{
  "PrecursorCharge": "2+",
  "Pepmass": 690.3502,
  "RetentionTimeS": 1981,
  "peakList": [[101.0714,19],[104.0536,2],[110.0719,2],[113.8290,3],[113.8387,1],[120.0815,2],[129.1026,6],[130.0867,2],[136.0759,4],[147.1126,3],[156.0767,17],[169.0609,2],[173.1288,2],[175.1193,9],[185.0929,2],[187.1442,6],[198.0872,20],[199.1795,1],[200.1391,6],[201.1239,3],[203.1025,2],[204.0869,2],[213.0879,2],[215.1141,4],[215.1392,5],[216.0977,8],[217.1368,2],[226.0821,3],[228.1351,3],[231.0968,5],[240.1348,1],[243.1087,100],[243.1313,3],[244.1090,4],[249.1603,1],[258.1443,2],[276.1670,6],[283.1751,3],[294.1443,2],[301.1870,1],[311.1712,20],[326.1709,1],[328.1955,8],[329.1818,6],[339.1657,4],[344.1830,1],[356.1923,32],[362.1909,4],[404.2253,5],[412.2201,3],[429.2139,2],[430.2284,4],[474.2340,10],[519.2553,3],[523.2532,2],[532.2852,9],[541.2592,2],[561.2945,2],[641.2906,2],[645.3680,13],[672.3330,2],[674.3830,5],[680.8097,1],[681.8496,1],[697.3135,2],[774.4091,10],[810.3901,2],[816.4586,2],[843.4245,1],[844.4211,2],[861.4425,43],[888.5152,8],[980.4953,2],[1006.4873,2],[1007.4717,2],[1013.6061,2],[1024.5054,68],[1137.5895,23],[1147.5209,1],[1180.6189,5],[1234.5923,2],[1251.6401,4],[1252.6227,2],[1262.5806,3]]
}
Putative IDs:
  [Carbamidomethyl]-ANIYSELQQTR, likely
Matched peaks:
a1	101.07
Imm-Y	136.08
y1	175.12
int NI-CO	200.14
a2	215.11
b2-NH3	226.08
int NI	228.14
b2	243.11
y2	276.17
a3	328.20
b3-NH3	339.17
b3	356.19
y3	404.23
b4	519.26
y4	532.29
y5	645.37
y6	774.41
y7-H2O	843.42
y7-NH3	844.42
y7	861.44
y8-H2O	1006.49
y8-NH3	1007.47
y8	1024.51
y9	1137.59
y10	1251.64

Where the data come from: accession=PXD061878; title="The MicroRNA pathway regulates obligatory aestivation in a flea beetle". Source organism: Psylliodes chrysocephalus. Conditions of this sample: material: whole body, adult females (pool of 4). Protein cleavage by trypsin. Spectra were recorded on Q Exactive using HCD fragmentation.